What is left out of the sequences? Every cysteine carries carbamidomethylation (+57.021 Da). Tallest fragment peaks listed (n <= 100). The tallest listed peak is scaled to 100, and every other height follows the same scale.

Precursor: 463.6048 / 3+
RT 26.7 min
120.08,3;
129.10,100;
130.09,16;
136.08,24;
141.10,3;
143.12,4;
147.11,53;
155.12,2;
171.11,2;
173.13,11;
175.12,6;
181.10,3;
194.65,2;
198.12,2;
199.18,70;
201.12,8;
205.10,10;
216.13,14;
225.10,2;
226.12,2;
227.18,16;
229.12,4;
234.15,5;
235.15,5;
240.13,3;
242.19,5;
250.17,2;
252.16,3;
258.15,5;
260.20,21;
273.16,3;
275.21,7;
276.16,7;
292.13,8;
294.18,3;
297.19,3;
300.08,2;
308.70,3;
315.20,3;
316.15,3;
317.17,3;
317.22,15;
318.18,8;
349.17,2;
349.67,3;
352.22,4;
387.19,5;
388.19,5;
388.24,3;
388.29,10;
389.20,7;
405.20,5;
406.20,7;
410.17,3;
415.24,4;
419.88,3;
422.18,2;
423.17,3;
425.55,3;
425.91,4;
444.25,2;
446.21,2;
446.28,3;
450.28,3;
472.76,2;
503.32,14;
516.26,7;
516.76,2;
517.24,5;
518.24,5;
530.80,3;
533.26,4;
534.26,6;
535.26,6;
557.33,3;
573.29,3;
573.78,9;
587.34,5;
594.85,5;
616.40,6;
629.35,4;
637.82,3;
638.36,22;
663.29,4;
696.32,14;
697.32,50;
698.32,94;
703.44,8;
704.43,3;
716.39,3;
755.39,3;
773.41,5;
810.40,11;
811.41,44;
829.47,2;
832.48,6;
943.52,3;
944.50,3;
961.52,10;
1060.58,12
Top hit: LSKVEESLDLKK
Est. probability: 0.99
Modified residues: none
Formula: C61H109N15O21
Precursor error: +0.2 ppm
Bonds covered: 11 of 11
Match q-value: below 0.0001
Protein match: Antithrombin-III (serpinc1, A0A8P4GC31)
Residues the ladder does not order: none
Annotated peaks: 129.10 = y1-H2O, 130.09 = y1-NH3, 147.11 = y1, 173.13 = a2, 194.65 = y3^2, 201.12 = b2, 252.16 = y4^2, 275.21 = y2, 297.19 = int(SKV-H2O), 308.70 = y5^2, 315.20 = int(SKV), 316.15 = int(SLD), 352.22 = y6^2, 388.29 = y3, 425.91 = y11^3, 444.25 = int(SKVE), 472.76 = y8-NH3^2, 503.32 = y4, 530.80 = y9^2, 557.33 = b5, 594.85 = y10^2, 616.40 = y5, 629.35 = y11-H2O^2, 638.36 = y11^2, 703.44 = y6, 755.39 = b7-H2O, 773.41 = b7, 832.48 = y7, 943.52 = y8-H2O, 944.50 = y8-NH3, 961.52 = y8, 1060.58 = y9

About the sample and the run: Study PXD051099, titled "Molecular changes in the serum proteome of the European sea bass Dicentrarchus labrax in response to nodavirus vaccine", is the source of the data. This one is from Dicentrarchus labrax. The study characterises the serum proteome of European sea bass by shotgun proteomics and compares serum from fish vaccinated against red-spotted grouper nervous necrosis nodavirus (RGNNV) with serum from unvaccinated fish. Proteins were proteolysed with trypsin. The mass spectrometer was Orbitrap Exploris 480.